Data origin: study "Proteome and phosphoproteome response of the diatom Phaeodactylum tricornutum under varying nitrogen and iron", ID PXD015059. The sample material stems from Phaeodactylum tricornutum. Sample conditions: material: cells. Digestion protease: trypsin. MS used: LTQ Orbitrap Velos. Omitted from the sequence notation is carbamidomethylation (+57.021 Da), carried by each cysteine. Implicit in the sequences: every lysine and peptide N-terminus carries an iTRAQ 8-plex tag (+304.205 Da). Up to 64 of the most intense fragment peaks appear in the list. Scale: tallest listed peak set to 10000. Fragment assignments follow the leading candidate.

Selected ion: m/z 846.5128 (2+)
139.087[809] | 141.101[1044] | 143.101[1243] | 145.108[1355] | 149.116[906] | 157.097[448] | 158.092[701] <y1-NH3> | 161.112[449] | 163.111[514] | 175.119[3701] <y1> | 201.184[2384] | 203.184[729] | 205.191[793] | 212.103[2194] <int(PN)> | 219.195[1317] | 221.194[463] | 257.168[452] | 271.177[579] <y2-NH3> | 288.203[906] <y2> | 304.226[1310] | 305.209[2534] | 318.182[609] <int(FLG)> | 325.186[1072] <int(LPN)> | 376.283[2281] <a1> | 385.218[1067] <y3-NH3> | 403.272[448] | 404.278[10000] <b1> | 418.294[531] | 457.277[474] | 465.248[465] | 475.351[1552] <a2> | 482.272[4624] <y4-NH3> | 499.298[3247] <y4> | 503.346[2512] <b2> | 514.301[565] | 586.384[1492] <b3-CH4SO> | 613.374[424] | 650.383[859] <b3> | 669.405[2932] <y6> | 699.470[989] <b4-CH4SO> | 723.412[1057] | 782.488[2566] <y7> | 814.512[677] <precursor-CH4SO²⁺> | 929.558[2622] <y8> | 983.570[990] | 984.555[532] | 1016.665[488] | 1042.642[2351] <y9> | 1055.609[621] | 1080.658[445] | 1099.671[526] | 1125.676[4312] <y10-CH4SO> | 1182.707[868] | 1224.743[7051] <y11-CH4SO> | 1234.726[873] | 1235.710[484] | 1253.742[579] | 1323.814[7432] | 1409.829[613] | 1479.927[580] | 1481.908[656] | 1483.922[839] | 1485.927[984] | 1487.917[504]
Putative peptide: VVM[+15.9949]LFLGLPNIR
Conf.: secure
Molecular formula: C72[13C]7H134N19[15N]O18S; Explained intensity: 61%; Cleavages seen: 9 of 11; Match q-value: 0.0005; Protein: aspartate--tRNA ligase (PTTT1_LOCUS7921, A0A8J9TF93); Location: 554-565; Taxon: Phaeodactylum tricornutum; Observed mass: 1691.011 Da